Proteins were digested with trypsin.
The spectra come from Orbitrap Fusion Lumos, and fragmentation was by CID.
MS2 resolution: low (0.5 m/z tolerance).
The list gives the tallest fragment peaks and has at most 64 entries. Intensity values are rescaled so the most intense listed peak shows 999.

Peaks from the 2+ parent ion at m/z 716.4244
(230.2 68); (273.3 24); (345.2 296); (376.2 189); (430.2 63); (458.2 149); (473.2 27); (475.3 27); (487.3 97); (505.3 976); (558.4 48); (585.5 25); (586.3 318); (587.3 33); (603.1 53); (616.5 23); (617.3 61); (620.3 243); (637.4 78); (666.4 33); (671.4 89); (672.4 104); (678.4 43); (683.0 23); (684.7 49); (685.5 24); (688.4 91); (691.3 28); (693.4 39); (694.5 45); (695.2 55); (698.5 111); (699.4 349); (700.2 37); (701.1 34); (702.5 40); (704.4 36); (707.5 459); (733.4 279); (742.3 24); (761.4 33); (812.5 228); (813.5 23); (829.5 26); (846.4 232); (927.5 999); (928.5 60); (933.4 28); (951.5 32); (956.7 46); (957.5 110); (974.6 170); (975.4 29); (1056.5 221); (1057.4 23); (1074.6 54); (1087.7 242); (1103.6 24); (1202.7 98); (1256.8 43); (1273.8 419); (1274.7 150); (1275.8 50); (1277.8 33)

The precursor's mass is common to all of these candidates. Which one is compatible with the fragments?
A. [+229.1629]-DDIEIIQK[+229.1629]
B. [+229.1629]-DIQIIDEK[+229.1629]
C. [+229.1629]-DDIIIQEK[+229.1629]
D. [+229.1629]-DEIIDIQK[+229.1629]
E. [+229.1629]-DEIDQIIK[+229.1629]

Selected: B, [+229.1629]-DIQIIDEK[+229.1629]. The b and y ion matches total 9 for A, 15 for B, 8 for C, 8 for D and 6 for E.

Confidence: secure, 99%
Interpreted peaks: {"345.2": "b1", "376.2": "y1", "430.2": "a2", "458.2": "b2", "487.3": "y2-H2O", "505.3": "y2", "558.4": "a3", "586.3": "b3", "587.3": "b3 13C", "620.3": "y3", "671.4": "a4", "699.4": "b4", "707.5": "parent-H2O(2+)", "733.4": "y4", "812.5": "b5", "813.5": "b5 13C", "829.5": "y5-NH3", "846.4": "y5", "927.5": "b6", "928.5": "b6 13C", "957.5": "y6-NH3", "974.6": "y6", "975.4": "y6 13C", "1056.5": "b7", "1057.4": "b7 13C", "1087.7": "y7"}